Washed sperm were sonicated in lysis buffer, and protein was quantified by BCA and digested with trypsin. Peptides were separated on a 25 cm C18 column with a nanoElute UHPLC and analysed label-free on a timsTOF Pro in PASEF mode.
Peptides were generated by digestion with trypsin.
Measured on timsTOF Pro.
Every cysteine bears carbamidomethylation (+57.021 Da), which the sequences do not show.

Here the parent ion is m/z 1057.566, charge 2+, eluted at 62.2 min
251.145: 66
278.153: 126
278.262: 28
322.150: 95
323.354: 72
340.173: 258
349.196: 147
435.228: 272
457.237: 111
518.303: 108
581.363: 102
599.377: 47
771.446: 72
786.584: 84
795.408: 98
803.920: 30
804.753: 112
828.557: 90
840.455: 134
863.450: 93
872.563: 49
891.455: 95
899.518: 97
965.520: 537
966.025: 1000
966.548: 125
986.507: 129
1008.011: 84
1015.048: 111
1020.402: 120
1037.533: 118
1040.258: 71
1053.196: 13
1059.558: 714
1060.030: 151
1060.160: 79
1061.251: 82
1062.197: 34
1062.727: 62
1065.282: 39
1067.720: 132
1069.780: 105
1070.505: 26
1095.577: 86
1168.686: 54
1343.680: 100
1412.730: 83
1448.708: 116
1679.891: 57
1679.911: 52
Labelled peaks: 599.377 (y5+), 771.446 (y7+), 899.518 (y8+), 1168.686 (y11+), 1412.730 (y13+), 1679.911 (y16+), 840.455 (y16++), 965.520 (y18++), 322.150 (b3+), 435.228 (b4+), 1343.680 (b13+), 863.450 (b17++), 581.363 (y5-H2O+), 966.025 (y18++ M+1)
Top candidate: SPHLPGLEDVGIQATPLELK, probability 90%
PTMs: none | Chemical formula: C95H156N24O30 | Theoretical neutral mass: 2113.1419 Da | Bond coverage: 9 of 19 | Measured neutral mass: 2113.117 Da